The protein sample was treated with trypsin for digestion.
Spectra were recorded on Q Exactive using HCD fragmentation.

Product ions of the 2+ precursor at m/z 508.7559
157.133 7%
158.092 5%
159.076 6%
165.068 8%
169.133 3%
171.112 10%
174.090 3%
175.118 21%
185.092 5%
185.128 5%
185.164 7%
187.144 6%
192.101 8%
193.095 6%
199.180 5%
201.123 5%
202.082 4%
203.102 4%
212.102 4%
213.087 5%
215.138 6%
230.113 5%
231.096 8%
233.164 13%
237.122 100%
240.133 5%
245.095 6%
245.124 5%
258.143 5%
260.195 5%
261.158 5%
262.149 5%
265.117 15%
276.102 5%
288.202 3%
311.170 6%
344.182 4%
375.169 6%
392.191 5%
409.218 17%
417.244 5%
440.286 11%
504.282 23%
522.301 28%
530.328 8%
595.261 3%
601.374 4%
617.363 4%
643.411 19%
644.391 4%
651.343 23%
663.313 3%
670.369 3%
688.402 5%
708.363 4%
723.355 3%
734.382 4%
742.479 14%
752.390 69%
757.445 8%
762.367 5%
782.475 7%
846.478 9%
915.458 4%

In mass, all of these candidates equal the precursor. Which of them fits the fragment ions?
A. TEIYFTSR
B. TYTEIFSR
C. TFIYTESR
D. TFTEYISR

TYTEIFSR, labeled B. Looking at matched b and y ions, we get 5 for A, 8 for B, 3 for C and 3 for D.

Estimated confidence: 99%
Peak labels:
y1-NH3: 158.092
y1: 175.118
int. TE-CO: 203.102
int. TE-H2O: 213.087
int. TE: 231.096
int. IF-CO: 233.164
a2: 237.122
y2-NH3: 245.124
int. IF: 261.158
y2: 262.149
b2: 265.117
int. TEI: 344.182
y3-NH3: 392.191
y3: 409.218
y4: 522.301
y5: 651.343
y6-H2O: 734.382
y6: 752.390
y7: 915.458